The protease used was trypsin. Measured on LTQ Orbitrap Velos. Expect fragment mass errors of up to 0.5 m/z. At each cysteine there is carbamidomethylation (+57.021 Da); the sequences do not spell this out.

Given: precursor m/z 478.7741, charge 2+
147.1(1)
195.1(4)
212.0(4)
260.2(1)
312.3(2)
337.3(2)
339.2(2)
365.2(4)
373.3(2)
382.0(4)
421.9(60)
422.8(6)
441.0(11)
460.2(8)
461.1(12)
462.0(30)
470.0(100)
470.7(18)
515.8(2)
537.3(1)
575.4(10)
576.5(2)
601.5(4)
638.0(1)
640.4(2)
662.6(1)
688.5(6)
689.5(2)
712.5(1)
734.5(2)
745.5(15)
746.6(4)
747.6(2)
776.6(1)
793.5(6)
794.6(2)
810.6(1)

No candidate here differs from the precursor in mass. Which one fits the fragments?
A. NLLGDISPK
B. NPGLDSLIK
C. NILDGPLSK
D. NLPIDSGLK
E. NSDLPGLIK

B, which is NPGLDSLIK. Tally of matched b and y ions: 4 for A, 11 for B, 4 for C, 6 for D and 6 for E.

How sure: confident, 99%
Labelled peaks:
470.0 → p-H2O²⁺
421.9 → y(8)²⁺
470.7 → p-NH3²⁺
745.5 → y(7)
575.4 → y(5)
460.2 → y(4)
688.5 → y(6)
793.5 → b(8)-NH3
212.0 → b(2)
746.6 → y(7) iso1
365.2 → b(4)-NH3
195.1 → b(2)-NH3
576.5 → y(5) iso1
689.5 → y(6) iso1
794.6 → b(8)-NH3 iso1